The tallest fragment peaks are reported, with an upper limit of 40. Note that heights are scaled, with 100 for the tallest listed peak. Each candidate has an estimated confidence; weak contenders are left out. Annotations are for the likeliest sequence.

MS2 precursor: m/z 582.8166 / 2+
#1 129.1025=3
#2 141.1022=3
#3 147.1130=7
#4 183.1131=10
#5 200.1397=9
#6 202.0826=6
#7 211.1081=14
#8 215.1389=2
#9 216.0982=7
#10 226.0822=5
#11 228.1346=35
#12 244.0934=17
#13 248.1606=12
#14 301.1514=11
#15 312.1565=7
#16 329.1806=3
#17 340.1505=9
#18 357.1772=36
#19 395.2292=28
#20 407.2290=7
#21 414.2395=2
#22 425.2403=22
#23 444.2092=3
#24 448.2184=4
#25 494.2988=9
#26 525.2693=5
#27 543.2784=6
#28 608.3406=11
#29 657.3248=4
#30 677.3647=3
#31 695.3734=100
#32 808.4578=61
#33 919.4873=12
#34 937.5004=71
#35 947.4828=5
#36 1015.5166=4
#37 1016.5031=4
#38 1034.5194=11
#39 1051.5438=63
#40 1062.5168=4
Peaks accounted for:
* 129.1025 = y_1-H2O
* 147.1130 = y_1
* 200.1397 = a_2
* 202.0826 = int SN
* 211.1081 = b_2-NH3
* 216.0982 = int NE-CO
* 226.0822 = int NE-H2O
* 228.1346 = b_2
* 244.0934 = int NE
* 248.1606 = y_2
* 301.1514 = int SNV
* 329.1806 = a_3
* 340.1505 = b_3-NH3
* 357.1772 = b_3
* 395.2292 = y_3
* 444.2092 = int NEIS
* 448.2184 = int SNVF
* 494.2988 = y_4
* 608.3406 = y_5
* 677.3647 = y_6-H2O
* 695.3734 = y_6
* 808.4578 = y_7
* 919.4873 = y_8-H2O
* 937.5004 = y_8
* 1034.5194 = y_9-NH3
* 1051.5438 = y_9
Suggested sequence: INEISNVFTK, 99%
Modified residues: none
Mass error: +0.0 ppm
Bonds covered: 9 of 9
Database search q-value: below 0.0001

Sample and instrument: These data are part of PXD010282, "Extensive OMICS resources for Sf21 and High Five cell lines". Organisms in this study: Spodoptera frugiperda and Trichoplusia ni. Sample details: strain: High Five; material: cells; extract: tryptic peptides, high pH reversed-phase prefractionated; method: MaxQuant Andromeda peak list, HCD FTMS. The proteins were cleaved with trypsin. These are deconvoluted peaks, so an ion of higher charge, the precursor included, can appear at its 1+ m/z.